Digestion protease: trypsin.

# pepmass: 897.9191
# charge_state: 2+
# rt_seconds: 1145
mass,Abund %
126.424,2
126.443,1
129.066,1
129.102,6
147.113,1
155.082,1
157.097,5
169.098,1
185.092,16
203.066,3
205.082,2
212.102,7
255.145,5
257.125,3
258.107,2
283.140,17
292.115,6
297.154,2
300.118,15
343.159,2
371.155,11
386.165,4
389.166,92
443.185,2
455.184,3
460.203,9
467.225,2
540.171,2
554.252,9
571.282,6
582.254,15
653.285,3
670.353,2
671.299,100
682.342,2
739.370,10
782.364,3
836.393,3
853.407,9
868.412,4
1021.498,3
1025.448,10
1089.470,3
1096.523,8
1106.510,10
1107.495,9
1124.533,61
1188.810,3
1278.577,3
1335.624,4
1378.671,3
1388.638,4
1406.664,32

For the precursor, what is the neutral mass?
In daltons, 1793.824, from (m/z − 1.00728) × 2.

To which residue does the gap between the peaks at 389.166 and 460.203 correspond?
The separation is 71.037, consistent with alanine (A) at residue mass 71.037.

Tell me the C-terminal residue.
A, alanine.

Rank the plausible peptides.
AGQEGKPNDQVPGGAPSDA (confidence 99%)

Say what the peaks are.
- b2, 129.066
- int. PG, 155.082
- int. PS-28, 157.097
- int. AP, 169.098
- int. PS, 185.092
- int. SD, 203.066
- y2, 205.082
- int. PN, 212.102
- b3, 257.125
- int. QE, 258.107
- int. PGGA, 283.140
- y3, 292.115
- int. PSD, 300.118
- int. DQV, 343.159
- y4-18, 371.155
- b4, 386.165
- y4, 389.166
- b5, 443.185
- int. PNDQ, 455.184
- y5, 460.203
- int. PGGAPS, 467.225
- b6-17, 554.252
- b6, 571.282
- y8-18, 653.285
- y8, 671.299
- b11-18, 1106.510
- b11-17, 1107.495
- b11, 1124.533
- b14, 1335.624
- a15, 1378.671
- b15-18, 1388.638
- b15, 1406.664

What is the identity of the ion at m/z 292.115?
The ion observed at m/z 292.115 is y3. It represents the last 3 residues (SDA), charge 1+.